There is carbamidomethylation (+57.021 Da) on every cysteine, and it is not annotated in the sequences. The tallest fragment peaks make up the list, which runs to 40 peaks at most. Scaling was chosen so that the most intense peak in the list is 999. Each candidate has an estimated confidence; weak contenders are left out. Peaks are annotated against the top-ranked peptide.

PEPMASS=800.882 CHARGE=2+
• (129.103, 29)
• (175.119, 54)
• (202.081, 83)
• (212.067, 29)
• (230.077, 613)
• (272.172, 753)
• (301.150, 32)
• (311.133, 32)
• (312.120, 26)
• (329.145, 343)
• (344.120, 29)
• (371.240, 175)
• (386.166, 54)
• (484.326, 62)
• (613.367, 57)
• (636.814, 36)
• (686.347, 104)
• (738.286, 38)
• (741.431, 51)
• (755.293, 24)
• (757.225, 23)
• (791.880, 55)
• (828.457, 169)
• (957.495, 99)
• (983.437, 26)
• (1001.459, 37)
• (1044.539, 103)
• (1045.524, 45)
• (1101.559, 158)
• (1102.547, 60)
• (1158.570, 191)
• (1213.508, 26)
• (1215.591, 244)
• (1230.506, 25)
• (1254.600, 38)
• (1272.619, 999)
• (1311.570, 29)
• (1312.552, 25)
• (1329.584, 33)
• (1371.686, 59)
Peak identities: 175.119 (y1 +R), 272.172 (y2 +P), 371.240 (y3 +V), 484.326 (y4 +L), 613.367 (y5 +E), 741.431 (y6 +Q), 828.457 (y7 +S), 957.495 (y8 +E), 1044.539 (y9 +S), 1101.559 (y10 +G), 1158.570 (y11 +G), 1215.591 (y12 +G), 1272.619 (y13 +G), 636.814 (y13 2+), 1371.686 (y14 +V), 686.347 (y14 2+), 230.077 (b2 +ND), 329.145 (b3 +V), 386.166 (b4 +G), 1329.584 (b14), 1254.600 (y13-H2O), 212.067 (b2-H2O), 311.133 (b3-H2O), 312.120 (b3-NH3), 755.293 (b9-H2O), 1213.508 (b13-NH3), 1311.570 (b14-H2O), 1312.552 (b14-NH3), 202.081 (a2), 301.150 (a3), 791.880 (prec-H2O 2+)
Leading candidate: NDVGGGGSESQELVPR
P(correct): 0.99
Elemental formula: C64H105N21O27
Theoretical neutral mass: 1599.7489 Da
Explained intensity: 94%
Residues whose order the peaks leave open: N1-D2

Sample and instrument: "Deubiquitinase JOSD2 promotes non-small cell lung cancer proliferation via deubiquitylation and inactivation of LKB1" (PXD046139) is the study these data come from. Sample species: Homo sapiens. Sample details: material: cell lysate affinity pull-down. Protein cleavage by trypsin. MS instrument: Q Exactive Plus | fragmentation: HCD.